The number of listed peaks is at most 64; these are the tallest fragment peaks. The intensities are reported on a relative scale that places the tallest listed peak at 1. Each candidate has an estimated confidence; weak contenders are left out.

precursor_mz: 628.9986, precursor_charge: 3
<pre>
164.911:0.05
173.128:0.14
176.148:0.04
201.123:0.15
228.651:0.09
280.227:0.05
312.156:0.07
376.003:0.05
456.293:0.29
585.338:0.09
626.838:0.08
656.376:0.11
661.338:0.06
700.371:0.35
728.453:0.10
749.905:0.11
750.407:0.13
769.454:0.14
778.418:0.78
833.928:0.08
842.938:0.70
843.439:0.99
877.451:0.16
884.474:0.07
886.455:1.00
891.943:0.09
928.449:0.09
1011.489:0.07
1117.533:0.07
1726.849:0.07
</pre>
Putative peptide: LSEGVFRPDDLAEPIAR
Probability: 0.99
Also possible: none
Chemical formula: C83H133N23O27
Intensity explained: 87%
From protein: Putative gamma-glutamyltransferase YwrD (ywrD, A0A0D8FZ09)
Residues: 220-236
Protein's organism: Ferrimicrobium acidiphilum
Neutral mass: 1883.974 Da
Order not shown by the fragments: R7-D10, P14-R17
Identified fragments: 173.128 a_2; 201.123 b_2; 228.651 y_4 2+; 312.156 b_3-H2O; 456.293 y_4; 585.338 y_5; 626.838 y_11 2+; 656.376 y_6; 700.371 y_12 2+; 749.905 y_13 2+; 750.407 y_13 2+ M+1; 769.454 y_7; 778.418 y_14 2+; 833.928 y_15-H2O 2+; 842.938 y_15 2+; 843.439 y_15 2+ M+1; 877.451 y_16-H2O 2+; 886.455 y_16 2+

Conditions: The specimen is from Ferrimicrobium acidiphilum DSM 19497. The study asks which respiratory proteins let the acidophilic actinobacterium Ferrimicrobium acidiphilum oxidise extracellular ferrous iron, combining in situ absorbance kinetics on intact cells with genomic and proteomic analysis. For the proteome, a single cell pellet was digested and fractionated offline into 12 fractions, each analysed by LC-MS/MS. Recorded for this sample: strain: DSM 19497; material: cells. The peptides come from proteins digested with trypsin. Acquired on Orbitrap Fusion with HCD.